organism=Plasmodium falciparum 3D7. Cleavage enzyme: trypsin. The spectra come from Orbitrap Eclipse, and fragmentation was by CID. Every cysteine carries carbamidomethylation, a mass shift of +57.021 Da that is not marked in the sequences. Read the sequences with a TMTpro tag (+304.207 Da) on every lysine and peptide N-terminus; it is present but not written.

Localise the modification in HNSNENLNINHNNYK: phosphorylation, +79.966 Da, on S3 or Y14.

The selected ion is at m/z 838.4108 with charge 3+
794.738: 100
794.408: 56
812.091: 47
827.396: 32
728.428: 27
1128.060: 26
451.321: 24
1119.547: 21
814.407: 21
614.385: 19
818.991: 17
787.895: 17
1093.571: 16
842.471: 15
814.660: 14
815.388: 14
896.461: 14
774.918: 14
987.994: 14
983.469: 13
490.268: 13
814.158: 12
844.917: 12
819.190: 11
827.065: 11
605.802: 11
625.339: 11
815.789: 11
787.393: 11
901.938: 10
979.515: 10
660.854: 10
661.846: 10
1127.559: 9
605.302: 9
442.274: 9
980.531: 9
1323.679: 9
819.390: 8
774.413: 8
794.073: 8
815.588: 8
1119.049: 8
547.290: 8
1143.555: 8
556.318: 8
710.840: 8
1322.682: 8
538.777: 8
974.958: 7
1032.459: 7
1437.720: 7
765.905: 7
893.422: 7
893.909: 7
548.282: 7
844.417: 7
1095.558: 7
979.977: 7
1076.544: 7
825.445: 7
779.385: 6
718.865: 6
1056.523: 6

y2 at 614.385, y3 at 728.428 and y6 at 1093.571: consistent with S3, not with Y14. The peptide is HNS[Phospho]NENLNINHNNYK, with the modification on S3.

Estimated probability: 99%
Peak assignments:
y1: 451.321
y2: 614.385
y3: 728.428
y4: 842.471
y5^2: 490.268
y6: 1093.571
y6^2: 547.290
y8^2: 660.854
y10^2: 774.413
b1: 442.274
b2: 556.318
y4-NH3: 825.445
y6-NH3: 1076.544
y6-NH3^2: 538.777
y10-NH3^2: 765.905
b3-H3PO4: 625.339
b7-H3PO4: 1095.558
b7-H3PO4^2: 548.282
b8-H3PO4^2: 605.302
b9-H3PO4: 1322.682
b9-H3PO4^2: 661.846
b10-H3PO4^2: 718.865
b11-H3PO4^2: 787.393
b12-H3PO4^2: 844.417
b8-H3PO4^2 M+1: 605.802
y10^2 M+1: 774.918
b11-H3PO4^2 M+1: 787.895
b12-H3PO4^2 M+1: 844.917
b9-H3PO4 M+1: 1323.679